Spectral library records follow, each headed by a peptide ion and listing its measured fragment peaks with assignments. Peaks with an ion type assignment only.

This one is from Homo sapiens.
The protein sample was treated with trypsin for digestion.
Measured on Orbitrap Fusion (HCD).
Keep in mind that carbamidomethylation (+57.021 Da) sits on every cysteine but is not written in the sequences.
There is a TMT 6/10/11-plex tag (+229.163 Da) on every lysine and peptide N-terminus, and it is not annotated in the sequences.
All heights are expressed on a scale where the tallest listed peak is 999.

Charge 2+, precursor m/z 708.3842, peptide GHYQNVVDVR
110.071, 10 <immonium H>; 158.092, 19 <y(1)-NH3>; 175.119, 130 <y(1)>; 215.103, 11 <int VD>; 230.170, 65 <intact tag>
257.161, 43 <y(2)-NH3>; 259.197, 12 <a(1)>; 274.187, 999 <y(2)>; 287.192, 50 <b(1)>; 372.188, 15 <y(3)-NH3>
389.215, 22 <y(3)>; 396.256, 45 <a(2)>; 415.212, 90 <b(5) 2+>; 424.251, 99 <b(2)>; 464.746, 62 <b(6) 2+>
514.280, 11 <b(7) 2+>; 559.319, 28 <a(3)>; 563.282, 13 <b(8)-NH3 2+>; 565.292, 13 <y(9) 2+>; 571.794, 56 <b(8) 2+>
587.313, 70 <b(3)>; 687.377, 22 <a(4)>; 699.380, 24 <prec-H2O 2+>; 699.875, 44 <prec-NH3 2+>; 701.397, 19 <y(6)>
715.373, 63 <b(4)>; 801.420, 12 <a(5)>; 829.412, 82 <b(5)>; 900.492, 36 <a(6)>; 928.486, 79 <b(6)>
992.518, 63 <y(8)>; 1027.555, 57 <b(7)>; 1125.557, 32 <b(8)-NH3>; 1129.576, 28 <y(9)>; 1142.580, 551 <b(8)>
Probability: 99%

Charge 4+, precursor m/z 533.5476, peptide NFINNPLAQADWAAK
120.081, 36 <immonium F>; 159.092, 491 <immonium W>; 183.149, 64 <int PL-CO>; 200.103, 87 <int AQ>; 211.144, 38 <int PL>
229.093, 40 <int NN>; 230.170, 88 <intact tag>; 271.140, 26 <int AQA>; 282.181, 44 <int PLA>; 315.130, 39 <int QAD>
344.213, 73 <b(1)>; 376.275, 437 <y(1)>; 386.167, 45 <int AQAD>; 410.240, 34 <int PLAQ>; 447.313, 999 <y(2)>
491.281, 260 <b(2)>; 518.350, 411 <y(3)>; 596.305, 75 <int PLAQAD>; 604.367, 217 <b(3)>; 686.420, 26 <y(4)-H2O>
704.429, 84 <y(4)>; 718.409, 252 <b(4)>; 804.460, 34 <a(5)>; 815.425, 89 <b(5)-NH3>; 819.457, 67 <y(5)>
832.451, 533 <b(5)>; 890.491, 63 <y(6)>; 1025.563, 41 <b(7)-NH3>; 1042.586, 80 <b(7)>; 1096.603, 40 <b(8)-NH3>
1113.628, 104 <b(8)>
Probability: 99%